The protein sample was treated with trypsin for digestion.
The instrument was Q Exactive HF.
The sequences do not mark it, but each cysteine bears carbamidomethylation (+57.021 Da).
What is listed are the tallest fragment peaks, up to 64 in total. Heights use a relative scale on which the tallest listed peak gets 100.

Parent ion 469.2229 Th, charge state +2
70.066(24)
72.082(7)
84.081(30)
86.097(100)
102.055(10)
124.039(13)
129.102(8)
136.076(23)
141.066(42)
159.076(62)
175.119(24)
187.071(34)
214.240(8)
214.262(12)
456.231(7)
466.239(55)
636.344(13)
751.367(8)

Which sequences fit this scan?
1. GEDGIGAYR [secure, 99%]

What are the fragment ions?
86.10 = imm L/I; 102.06 = imm E; 136.08 = imm Y; 159.08 = a(2); 175.12 = y(1); 187.07 = b(2); 466.24 = y(4); 636.34 = y(6); 751.37 = y(7)

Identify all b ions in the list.
b2.

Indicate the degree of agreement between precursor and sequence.
+1.2 ppm, based on a calculated m/z of 469.2223.

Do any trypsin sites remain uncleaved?
Missed sites: 0.